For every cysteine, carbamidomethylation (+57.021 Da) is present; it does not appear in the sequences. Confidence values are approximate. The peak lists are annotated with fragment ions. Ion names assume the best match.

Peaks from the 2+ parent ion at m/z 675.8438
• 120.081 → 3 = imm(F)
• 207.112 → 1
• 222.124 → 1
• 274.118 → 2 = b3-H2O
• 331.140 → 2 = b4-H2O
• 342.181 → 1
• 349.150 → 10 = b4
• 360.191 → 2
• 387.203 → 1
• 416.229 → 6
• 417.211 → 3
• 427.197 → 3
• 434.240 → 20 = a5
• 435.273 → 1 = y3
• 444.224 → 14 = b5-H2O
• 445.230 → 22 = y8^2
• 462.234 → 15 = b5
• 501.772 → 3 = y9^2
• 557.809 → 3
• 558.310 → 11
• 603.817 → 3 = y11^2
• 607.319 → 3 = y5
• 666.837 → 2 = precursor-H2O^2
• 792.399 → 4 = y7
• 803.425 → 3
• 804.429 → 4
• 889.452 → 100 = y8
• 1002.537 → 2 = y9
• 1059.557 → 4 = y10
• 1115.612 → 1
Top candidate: GSFGLPGQGDFLR [99%]
Modified residues: none
Precursor mass error: +0.2 ppm
Intensity explained: 84%
Backbone bonds with an ion: 7 of 12
Observed mass: 1349.673 Da
Stretches of unproven order: G1-S2, G7-Q8, G9-D10, F11-R13

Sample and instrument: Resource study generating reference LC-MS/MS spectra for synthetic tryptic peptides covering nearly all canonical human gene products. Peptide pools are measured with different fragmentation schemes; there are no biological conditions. Sample details: run type: standard. For these spectra the fragmentation method was HCD. Sample: chemically synthesised peptides.